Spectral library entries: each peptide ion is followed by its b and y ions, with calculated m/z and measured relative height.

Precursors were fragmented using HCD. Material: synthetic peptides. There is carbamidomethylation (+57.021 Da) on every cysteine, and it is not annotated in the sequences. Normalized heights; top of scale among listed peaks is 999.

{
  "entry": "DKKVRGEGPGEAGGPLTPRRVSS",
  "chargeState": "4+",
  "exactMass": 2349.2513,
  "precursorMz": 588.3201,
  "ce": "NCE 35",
  "peak_mz": [703.050,660.352,599.339,563.820,692.371,663.860,627.329,106.050,494.267,577.302,244.129,669.842,769.408,740.897,535.309,870.479,193.082,512.780,612.820,351.206,435.743,484.270,506.799,813.458,862.440,314.200,407.233,448.251,550.625,582.976,774.910,641.331,701.405],
  "rel": [999,619,430,330,320,140,110,100,100,100,90,80,80,70,50,50,40,40,40,30,30,30,30,30,30,20,20,20,20,20,20,10,10],
  "ion": ["y21+++","y20+++","y12++","y11++","y14++","y13++","y19+++","y1+","y15+++","b11++","b2+","b14++","y16++","y15++","y10++","b8+","y2+","b10++","b12++","y6++","b8++","b9++","y9++","b7+","y18++","b5++","b7++","y4+","b17+++","b18+++","b16++","b13++","y6+"]
}

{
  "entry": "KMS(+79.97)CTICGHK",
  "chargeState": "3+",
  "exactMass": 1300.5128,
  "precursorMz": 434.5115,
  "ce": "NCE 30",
  "peak_mz": [501.224,260.143,341.193,614.308,284.172,688.219,251.116,147.113,307.658,715.356,438.197],
  "rel": [999,190,190,160,150,110,80,70,40,30,20],
  "ion": ["y4+","b2+","y3+","y5+","y2+","b5+","y4++","y1+","y5++","y6+","y7++"]
}

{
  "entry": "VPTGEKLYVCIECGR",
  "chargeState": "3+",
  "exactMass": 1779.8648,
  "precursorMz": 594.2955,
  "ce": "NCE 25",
  "peak_mz": [792.879,841.405,794.328,521.214,742.355,634.298,197.128,397.668,392.171,444.745,888.483,893.397,574.294,1056.460,447.202,494.279,585.276,649.323,987.551,1169.544,298.176,317.652,713.844],
  "rel": [999,599,457,400,371,342,171,143,114,114,114,114,86,86,57,57,57,57,57,57,29,29,29],
  "ion": ["y13++","y14++","y6+","y4+","y12++","y5+","b2+","y6++","y3+","b8++","b8+","y7+","b10++","y8+","y7++","b9++","y9++","y10++","b9+","y9+","b3+","y5++","y11++"]
}

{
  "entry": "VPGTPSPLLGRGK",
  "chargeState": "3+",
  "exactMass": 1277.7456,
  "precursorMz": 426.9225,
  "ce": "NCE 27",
  "peak_mz": [530.341,462.785,590.346,417.257,370.742,541.819,539.282,740.478,513.309,643.425,924.562,265.674,197.128,355.198,414.259,749.419,827.510,147.113],
  "rel": [999,783,756,648,540,432,270,270,189,189,162,135,108,81,81,81,54,27],
  "ion": ["y5+","y9++","y12++","y4+","y7++","y11++","b6+","y7+","y10++","y6+","y9+","y5++","b2+","b4+","y8++","b8+","y8+","y1+"]
}

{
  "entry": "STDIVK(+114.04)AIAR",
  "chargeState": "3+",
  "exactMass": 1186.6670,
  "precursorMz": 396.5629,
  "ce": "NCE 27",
  "peak_mz": [430.277,359.240,672.415,246.156,304.114,386.245,771.484,336.711,189.087,417.198,175.119,442.787,516.266,500.301,180.124,550.825,829.441,884.568],
  "rel": [999,420,360,300,300,300,240,230,200,160,130,50,50,40,10,10,10,10],
  "ion": ["y4+","y3+","y5+","y2+","b3+","y6++","y6+","y5++","b2+","b4+","y1+","y7++","b5+","y8++","y3++","y9++","b7+","y7+"]
}

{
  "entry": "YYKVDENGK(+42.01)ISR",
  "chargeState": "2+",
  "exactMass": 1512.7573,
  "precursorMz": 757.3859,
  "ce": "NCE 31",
  "peak_mz": [960.474,1059.543,594.323,1187.638,845.448,554.297,675.854,716.405,602.362,327.134,262.151,175.119,455.229,375.235,669.324,798.367,545.341],
  "rel": [999,919,789,340,300,240,200,190,140,120,90,60,60,50,50,30,20],
  "ion": ["y8+","y9+","y10++","y10+","y7+","b4+","y11++","y6+","y5+","b2+","y2+","y1+","b3+","y3+","b5+","b6+","y4+"]
}

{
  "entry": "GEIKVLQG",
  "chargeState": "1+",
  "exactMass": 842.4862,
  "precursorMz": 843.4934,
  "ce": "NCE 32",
  "peak_mz": [527.319,640.403,300.155,428.250,544.345,768.461,657.429,187.071,317.182,204.098],
  "rel": [999,430,270,210,170,160,120,110,70,40],
  "ion": ["b5+","b6+","b3+","b4+","y5+","b7+","y6+","b2+","y3+","y2+"]
}

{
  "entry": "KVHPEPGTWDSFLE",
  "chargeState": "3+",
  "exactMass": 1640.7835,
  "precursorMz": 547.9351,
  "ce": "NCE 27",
  "peak_mz": [148.060,691.330,617.796,261.145,747.872,574.280,365.230,591.325,516.767,1234.585,408.213,846.447,228.171,296.166,423.727,1147.553],
  "rel": [999,719,430,410,400,130,90,70,30,30,20,20,10,10,10,10],
  "ion": ["y1+","b12++","b11++","y2+","b13++","b10++","b3+","b5+","b9++","b11+","y3+","b8+","b2+","b5++","b8++","b10+"]
}

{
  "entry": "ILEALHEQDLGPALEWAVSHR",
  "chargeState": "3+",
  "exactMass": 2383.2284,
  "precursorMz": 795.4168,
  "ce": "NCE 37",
  "peak_mz": [755.395,884.437,569.315,498.278,1219.632,175.119,1049.526,997.521,399.210,227.175,1222.633,1165.611,1068.558,1162.610,806.441,583.309,677.398,658.846,934.499,356.218,427.255,525.267,1387.722,610.320,1335.717,312.178,540.339,815.428,285.161,1578.802],
  "rel": [999,819,749,559,539,500,460,450,400,320,280,250,220,190,170,140,140,100,100,90,90,90,90,80,70,50,50,50,40,40],
  "ion": ["y6+","y7+","y5+","y4+","b11+","y1+","b9+","y8+","y3+","b2+","y11+","y10+","y9+","b10+","b7+","y10++","b6+","b12++","b8+","b3+","b4+","b9++","b13+","b11++","y12+","y2+","b5+","b15++","y5++","y14+"]
}

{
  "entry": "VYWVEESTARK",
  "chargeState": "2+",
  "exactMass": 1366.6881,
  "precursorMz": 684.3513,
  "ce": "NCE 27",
  "peak_mz": [553.285,820.416,919.484,1105.564,449.218,634.817,263.139,691.373,562.331,548.287,460.246,475.299,147.113,374.251,1268.627,303.214,1221.590,410.712,611.299,677.329,806.372],
  "rel": [999,779,649,569,400,400,330,300,190,110,50,50,40,30,30,20,20,10,10,10,10],
  "ion": ["y9++","y7+","y8+","y9+","b3+","y10++","b2+","y6+","y5+","b4+","y8++","y4+","y1+","y3+","y10+","y2+","b10+","y7++","b10++","b5+","b6+"]
}

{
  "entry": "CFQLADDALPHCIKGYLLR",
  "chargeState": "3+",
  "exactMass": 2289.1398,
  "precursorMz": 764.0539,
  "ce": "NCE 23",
  "peak_mz": [871.456,927.998,992.028,835.938,628.850,436.165,308.106,549.249,720.911,778.424,620.286,685.392,1034.461,175.119,1065.562,1256.693,921.377],
  "rel": [999,719,629,500,470,430,270,240,160,160,130,110,60,30,30,30,20],
  "ion": ["y15++","y16++","y17++","y14++","y10++","b3+","b2+","b4+","y12++","y13++","b5+","y11++","b9+","y1+","y18++","y10+","b8+"]
}

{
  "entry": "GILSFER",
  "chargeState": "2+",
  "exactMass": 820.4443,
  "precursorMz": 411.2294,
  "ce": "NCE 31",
  "peak_mz": [651.346,538.262,451.230,175.119,171.113,304.162],
  "rel": [999,879,260,240,230,50],
  "ion": ["y5+","y4+","y3+","y1+","b2+","y2+"]
}

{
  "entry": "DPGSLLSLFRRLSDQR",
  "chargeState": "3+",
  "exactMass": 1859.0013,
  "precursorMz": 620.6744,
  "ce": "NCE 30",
  "peak_mz": [303.178,779.423,721.909],
  "rel": [999,730,576],
  "ion": ["y2+","b14++","b13++"]
}

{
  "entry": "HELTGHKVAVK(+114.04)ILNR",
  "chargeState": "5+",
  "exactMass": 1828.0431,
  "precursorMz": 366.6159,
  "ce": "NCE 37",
  "peak_mz": [402.246,267.109,289.162,175.119,515.330,451.746,538.262,380.193,487.264,675.321,536.799,338.164,803.416],
  "rel": [999,809,659,589,559,160,160,150,100,100,80,40,30],
  "ion": ["y3+","b2+","y2+","y1+","y4+","b8++","b5+","b3+","b9++","b6+","b10++","b6++","b7+"]
}